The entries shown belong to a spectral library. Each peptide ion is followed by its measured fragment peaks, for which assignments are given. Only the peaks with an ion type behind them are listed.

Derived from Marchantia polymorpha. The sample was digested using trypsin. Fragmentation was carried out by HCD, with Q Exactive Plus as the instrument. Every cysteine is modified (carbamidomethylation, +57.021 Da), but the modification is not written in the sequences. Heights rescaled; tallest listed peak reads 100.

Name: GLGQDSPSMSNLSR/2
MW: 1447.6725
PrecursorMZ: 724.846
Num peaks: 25
101.071 6 immonium Q
143.118 27 a2
171.112 24 b2
175.118 9 y1
186.087 17 int. GQ
228.135 4 b3
244.094 4 int. QD
262.151 8 y2
301.113 12 int. GQD
356.193 4 b4
388.149 4 int. GQDS
446.221 10 y8²⁺
471.222 4 b5
576.309 18 y5
602.277 8 y11-H2O²⁺
631.283 5 y12-NH3²⁺
707.346 9 y6
715.843 4 parent-H2O²⁺
794.382 12 y7
874.407 4 y8-NH3
891.434 100 y8
978.467 44 y9
1075.482 6 y10-H2O
1093.493 45 y10
1278.562 10 y12
Confidence in the match: almost certain

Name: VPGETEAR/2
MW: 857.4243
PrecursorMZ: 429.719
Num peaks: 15
127.086 2 int. PG-CO
155.081 7 int. PG
169.133 7 a2
175.118 5 y1
197.128 4 b2
246.155 9 y2
284.124 4 int. PGE
371.179 5 y7-H2O²⁺
375.197 2 y3
380.184 100 y7²⁺
476.245 8 y4
514.209 1 int. PGETE
605.287 7 y5
662.308 42 y6
759.360 17 y7
Confidence in the match: almost certain

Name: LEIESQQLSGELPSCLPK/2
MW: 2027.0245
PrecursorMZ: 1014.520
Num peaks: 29
129.102 7 y1-H2O
147.112 9 y1
215.138 13 a2
243.133 67 b2
244.164 48 y2
330.163 6 int. IES
344.155 7 int. SQQ
356.217 18 b3
357.250 10 y3
372.176 9 int. EIE
458.205 14 int. LPSC
485.259 15 b4
572.293 7 b5
682.336 8 b6-H2O
700.349 9 b6
701.362 100 y6
814.446 28 y7
828.406 21 b7
941.492 14 b8
943.493 7 y8
1000.510 43 y9
1087.541 80 y10
1200.626 40 y11
1214.589 9 b11
1311.656 12 y12-NH3
1328.680 25 y12
1456.745 7 y13
1543.770 21 y14
1672.821 7 y15
Confidence in the match: almost certain

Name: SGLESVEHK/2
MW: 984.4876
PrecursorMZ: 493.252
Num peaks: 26
102.055 16 immonium E
110.071 25 immonium H
117.066 17 a2
129.102 63 y1-H2O
130.086 30 y1-NH3
143.118 24 int. GL-CO
145.061 26 b2
147.113 66 y1
171.112 16 int. GL
215.138 15 int. LE-CO
243.133 22 int. LE
258.145 43 b3
266.161 18 y2-H2O
267.106 12 int. EH
284.171 46 y2
355.675 12 y6-H2O²⁺
395.202 14 y3-H2O
413.214 11 y3
421.221 20 y7²⁺
449.734 16 y8²⁺
453.208 14 int. SVEH
581.301 12 y5-H2O
599.314 83 y5
710.349 33 y6-H2O
728.356 100 y6
841.432 16 y7
Confidence in the match: almost certain

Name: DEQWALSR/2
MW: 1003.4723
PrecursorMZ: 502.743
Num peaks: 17
101.071 40 immonium Q
102.055 5 immonium E
159.091 5 immonium W
175.119 15 y1
217.081 63 a2
245.076 42 b2
245.123 7 y2-NH3
262.150 36 y2
358.207 27 y3-NH3
371.703 34 y6-H2O²⁺
373.133 20 b3
375.234 34 y3
429.243 5 y4-NH3
446.271 78 y4
632.350 100 y5
743.381 25 y6-NH3
760.408 45 y6
Confidence in the match: almost certain

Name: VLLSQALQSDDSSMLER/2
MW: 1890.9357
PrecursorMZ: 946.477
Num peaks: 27
101.071 17 immonium Q
175.119 25 y1
185.165 35 a2
201.123 12 int. LS
213.159 67 b2
216.097 13 int. SQ
287.134 18 y2-NH3
304.161 13 y2
313.187 9 int. QAL
326.243 14 b3
329.180 12 int. LSQ
400.218 18 y3-NH3
413.275 10 b4
417.246 13 y3
594.358 10 b6-H2O
612.372 26 b6
722.348 22 y6
837.373 18 y7
952.407 29 y8
1039.434 100 y9
1149.488 15 y10-H2O
1150.469 23 y10-NH3
1167.494 83 y10
1280.581 76 y11
1351.614 66 y12
1479.679 17 y13
1566.700 33 y14
Confidence in the match: almost certain